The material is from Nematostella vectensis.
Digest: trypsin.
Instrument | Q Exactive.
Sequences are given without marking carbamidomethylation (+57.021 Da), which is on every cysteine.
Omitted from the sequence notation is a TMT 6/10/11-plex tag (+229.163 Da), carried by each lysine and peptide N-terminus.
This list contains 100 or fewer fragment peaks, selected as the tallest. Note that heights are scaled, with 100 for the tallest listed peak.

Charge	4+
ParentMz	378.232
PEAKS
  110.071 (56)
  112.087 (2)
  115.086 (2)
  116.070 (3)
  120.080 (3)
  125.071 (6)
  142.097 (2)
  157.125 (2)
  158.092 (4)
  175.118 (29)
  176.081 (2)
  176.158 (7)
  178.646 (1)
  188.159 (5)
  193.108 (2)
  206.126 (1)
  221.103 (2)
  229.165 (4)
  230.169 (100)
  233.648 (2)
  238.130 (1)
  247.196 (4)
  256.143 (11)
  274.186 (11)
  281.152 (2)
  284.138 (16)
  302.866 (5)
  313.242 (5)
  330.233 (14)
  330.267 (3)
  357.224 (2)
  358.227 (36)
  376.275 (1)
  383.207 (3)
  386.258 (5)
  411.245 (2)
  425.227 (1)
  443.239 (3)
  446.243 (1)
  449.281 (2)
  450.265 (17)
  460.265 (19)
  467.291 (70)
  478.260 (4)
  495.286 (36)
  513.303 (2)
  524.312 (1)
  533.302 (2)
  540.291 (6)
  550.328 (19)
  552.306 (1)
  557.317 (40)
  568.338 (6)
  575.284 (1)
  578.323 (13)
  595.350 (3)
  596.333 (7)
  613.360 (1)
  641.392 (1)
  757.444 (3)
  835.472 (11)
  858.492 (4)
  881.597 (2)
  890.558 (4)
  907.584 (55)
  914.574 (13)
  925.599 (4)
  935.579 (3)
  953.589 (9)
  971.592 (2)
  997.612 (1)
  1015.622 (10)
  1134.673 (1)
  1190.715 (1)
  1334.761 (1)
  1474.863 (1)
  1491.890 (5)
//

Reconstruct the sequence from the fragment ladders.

With a charge of 4+, the precursor at m/z 378.232 amounts to 1508.899 Da as a neutral molecule.

y-ion series, C-terminus onward, starting at 19.018 (water plus a proton):
y1 175.118: +156.100 = R
y2 274.186: +99.068 = V
y3 460.265: +186.079 = W
y4 557.317: +97.052 = P
y5 914.574: +357.257 = K(+229.16)
y6 1015.622: +101.048 = T
Delta mass, final y ion to intact peptide (MH+): 494.28 = tentatively H + Q, after taking off the terminal +229.16, order unknown

b-ion series, N-terminus onward, starting at 1.007 (a proton):
b1 358.227: +357.220 = Q with the terminal +229.16
b2 495.286: +137.059 = H
b3 596.333: +101.047 = T
b4 953.589: +357.256 = K(+229.16)

This spectrum was matched to QHTKPWVR, which has a computed mass of 1508.898 Da.

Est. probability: 99%
Fragment matches: imm H = 110.07 | imm R-NH3 = 112.09 | y1-NH3 = 158.09 | y1 = 175.12 | tag ion = 230.17 | PW-CO internal = 256.14 | y2 = 274.19 | PW internal = 284.14 | a1 = 330.23 | b1 = 358.23 | PWV internal = 383.21 | y3-NH3 = 443.24 | y5-NH3(2+) = 449.28 | y3 = 460.27 | a2 = 467.29 | b2-NH3 = 478.26 | b2 = 495.29 | y4-NH3 = 540.29 | y4 = 557.32 | a3 = 568.34 | b3-H2O = 578.32 | b3 = 596.33 | KPW internal = 641.39 | y5 = 914.57 | a4 = 925.60 | b4-H2O = 935.58 | b4 = 953.59 | y6-H2O = 997.61 | y6 = 1015.62 | y7-H2O = 1134.67